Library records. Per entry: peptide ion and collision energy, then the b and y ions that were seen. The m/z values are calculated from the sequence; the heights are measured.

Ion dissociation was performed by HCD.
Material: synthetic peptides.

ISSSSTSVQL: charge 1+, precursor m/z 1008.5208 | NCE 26
260.160	40	y2
359.229	12	y3
375.187	10	b4
446.261	15	y4
462.219	20	b5
547.309	20	y5
563.267	20	b6
634.341	12	y6
650.299	37	b7
721.373	32	y7
749.368	100	b8
808.405	15	y8
877.426	92	b9
895.437	10	y9

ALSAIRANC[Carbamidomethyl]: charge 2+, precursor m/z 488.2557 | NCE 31
179.048	7	y1
185.128	19	b2
272.160	5	b3
293.091	1	y2
520.230	9	y4
633.314	17	y5
704.351	17	y6
791.383	100	y7
797.463	3	b8
904.467	2	y8

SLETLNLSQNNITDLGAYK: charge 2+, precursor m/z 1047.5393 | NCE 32
147.113	13	y1
201.123	39	b2
310.176	27	y2
330.166	19	b3
381.213	5	y3
431.214	28	b4
438.235	57	y4
544.298	10	b5
551.319	48	y5
658.341	11	b6
666.346	28	y6
767.393	60	y7
771.425	28	b7
880.477	21	y8
994.520	21	y9
1108.563	37	y10
1236.622	19	y11
1323.654	100	y12
1436.738	31	y13
1550.781	46	y14
1663.865	10	y15

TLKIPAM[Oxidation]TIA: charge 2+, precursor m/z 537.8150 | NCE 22
203.139	22	y2
215.139	42	b2
304.187	11	y3
343.234	14	b3
386.225	14	b7(2+)
436.749	100	b8(2+)
451.222	3	y4
456.318	45	b4
493.291	78	b9(2+)
553.371	3	b5
619.312	38	y6
624.408	5	b6
732.396	18	y7
771.443	32	b7
860.491	40	y8
872.491	92	b8
985.575	2	b9

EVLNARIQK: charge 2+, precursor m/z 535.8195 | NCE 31
147.113	18	y1
229.118	42	b2
275.171	2	y2
342.202	4	b3
365.222	8	y6(2+)
388.255	2	y3
421.764	49	y7(2+)
471.298	16	y8(2+)
544.357	8	y4
615.394	24	y5
683.383	8	b6
729.437	76	y6
796.468	5	b7
842.521	100	y7
924.526	19	b8
941.589	2	y8

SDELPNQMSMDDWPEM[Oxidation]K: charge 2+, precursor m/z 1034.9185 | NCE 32
147.113	3	y1
203.066	62	b2
294.148	21	y2
332.109	100	b3
423.191	4	y3
445.193	10	b4
520.244	91	y4
656.289	2	b6
706.323	34	y5
784.347	4	b7
812.826	16	y13(2+)
821.350	9	y6
869.368	3	y14(2+)
915.388	2	b8
936.377	8	y7
1067.417	7	y8
1154.449	18	y9
1285.490	13	y10
1413.548	4	y11
1527.591	4	y12
1624.644	16	y13

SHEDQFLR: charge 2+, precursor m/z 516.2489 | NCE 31
175.119	13	y1
225.098	73	b2
288.203	3	y2
354.141	11	b3
435.271	4	y3
469.168	5	b4
472.733	47	y7(2+)
563.330	26	y4
597.226	3	b5
678.357	34	y5
744.295	4	b6
807.400	100	y6

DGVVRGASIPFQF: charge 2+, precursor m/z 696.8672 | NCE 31
166.086	3	y1
272.124	2	b3
294.145	20	y2
441.213	3	y3
476.764	3	b10(2+)
527.294	2	b5
538.266	32	y4
651.350	1	y5
655.352	3	b7
742.384	10	b8
855.468	100	b9
1099.589	22	b11
1121.610	1	y10
1227.648	2	b12

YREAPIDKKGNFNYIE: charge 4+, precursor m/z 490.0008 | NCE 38
148.060	100	y1
260.629	8	b4(2+)
261.145	2	y2
309.156	49	b5(2+)
320.172	6	b2
365.698	2	b6(2+)
449.214	16	b3
511.932	6	b13(3+)
520.251	97	b4
566.286	5	b14(3+)
579.817	4	b10(2+)
617.304	6	b5
636.838	7	b11(2+)
710.373	9	b12(2+)
719.372	2	y12(2+)
730.388	16	b6
767.394	23	b13(2+)
845.415	38	b7
848.926	5	b14(2+)
973.510	8	b8

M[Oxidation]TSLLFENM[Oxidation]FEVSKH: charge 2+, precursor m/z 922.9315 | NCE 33
156.077	71	y1
249.090	100	b2
284.172	12	y2
336.122	22	b3
371.204	30	y3
449.206	19	b4
470.272	17	y4
504.234	2	y8(2+)
562.291	9	b5
599.315	9	y5
642.290	5	y10(2+)
698.832	5	y11(2+)
746.383	9	y6
755.374	4	y12(2+)
798.890	3	y13(2+)
838.401	2	b7
893.419	4	y7
1007.461	13	y8
1136.504	20	y9
1283.573	36	y10
1396.657	17	y11
1509.741	4	y12
1596.773	3	y13